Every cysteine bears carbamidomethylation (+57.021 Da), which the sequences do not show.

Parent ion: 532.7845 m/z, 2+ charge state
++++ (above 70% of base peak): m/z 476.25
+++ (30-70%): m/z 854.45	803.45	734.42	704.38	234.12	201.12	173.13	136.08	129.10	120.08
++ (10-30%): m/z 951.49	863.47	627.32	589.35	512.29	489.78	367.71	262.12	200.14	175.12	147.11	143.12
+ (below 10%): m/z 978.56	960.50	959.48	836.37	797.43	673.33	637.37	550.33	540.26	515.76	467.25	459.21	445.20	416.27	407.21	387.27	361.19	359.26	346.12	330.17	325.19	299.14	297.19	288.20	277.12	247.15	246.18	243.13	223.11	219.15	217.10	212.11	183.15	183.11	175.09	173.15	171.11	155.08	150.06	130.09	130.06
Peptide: NFVDTEIVK (high, 99%)
Theoretical neutral mass: 1063.5550 Da; Error: -0.5 ppm; Bond coverage: 6 of 8; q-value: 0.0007; Taxon: Cricetulus griseus; Measured neutral mass: 1063.554 Da
Fragment assignments: 147.11 y1 +K, 246.18 y2 +V, 359.26 y3 +I, 589.35 y5 +TE, 704.38 y6 +D, 803.45 y7 +V, 262.12 b2 +NF, 361.19 b3 +V, 129.10 y1-H2O, 130.09 y1-NH3, 467.25 y8-NH3++, 234.12 a2, 346.12 int DTE, 445.20 int VDTE, 459.21 int DTEI, 120.08 immonium F

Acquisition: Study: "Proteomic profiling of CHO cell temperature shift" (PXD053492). The sample originates from Cricetulus griseus. Recorded for this sample: strain: CHO-K1 (monoclonal antibody producing); material: cells; medium: SFM-II; treatment: 37 °C (no shift). Peptides were produced with trypsin as the protease. MS instrument: Orbitrap Eclipse | fragmentation: HCD.